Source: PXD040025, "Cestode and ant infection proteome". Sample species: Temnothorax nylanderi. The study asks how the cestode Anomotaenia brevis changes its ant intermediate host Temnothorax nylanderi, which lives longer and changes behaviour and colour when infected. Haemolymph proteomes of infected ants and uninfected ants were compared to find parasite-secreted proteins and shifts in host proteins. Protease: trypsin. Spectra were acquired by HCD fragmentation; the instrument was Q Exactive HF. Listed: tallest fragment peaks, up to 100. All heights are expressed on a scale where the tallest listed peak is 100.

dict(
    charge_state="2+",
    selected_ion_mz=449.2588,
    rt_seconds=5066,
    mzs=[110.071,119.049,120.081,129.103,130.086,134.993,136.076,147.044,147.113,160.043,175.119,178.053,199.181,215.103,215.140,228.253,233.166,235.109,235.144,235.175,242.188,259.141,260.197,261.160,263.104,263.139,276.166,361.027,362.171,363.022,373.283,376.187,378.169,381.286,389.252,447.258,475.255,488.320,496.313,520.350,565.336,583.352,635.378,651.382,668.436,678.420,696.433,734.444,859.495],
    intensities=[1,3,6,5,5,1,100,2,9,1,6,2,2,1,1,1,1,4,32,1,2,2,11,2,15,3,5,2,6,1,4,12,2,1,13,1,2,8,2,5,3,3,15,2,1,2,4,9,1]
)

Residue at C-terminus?
K, that is, lysine.

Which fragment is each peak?
y1: 147.113
y2: 260.197
y3: 373.283
y4: 520.350
y5: 635.378
y6: 734.444
b2: 263.139
b3: 378.169
y1-H2O: 129.103
y1-NH3: 130.086
y2-H2O: 242.188
a2: 235.144
internal VD: 215.103
internal FL-CO: 233.166
internal DF-CO: 235.109
internal FL: 261.160
internal DF: 263.104
internal VDF: 362.171
internal DFL: 376.187
internal VDFL: 475.255
Imm-F: 120.081
Imm-Y: 136.076

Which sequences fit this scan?
YVDFLLK, very strong

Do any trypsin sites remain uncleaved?
Missed sites: 0.

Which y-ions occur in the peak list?
y1, y2, y3, y4, y5 and y6.

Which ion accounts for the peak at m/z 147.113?
The ion observed at m/z 147.113 is y1. It represents the last residue (K), charge 1+.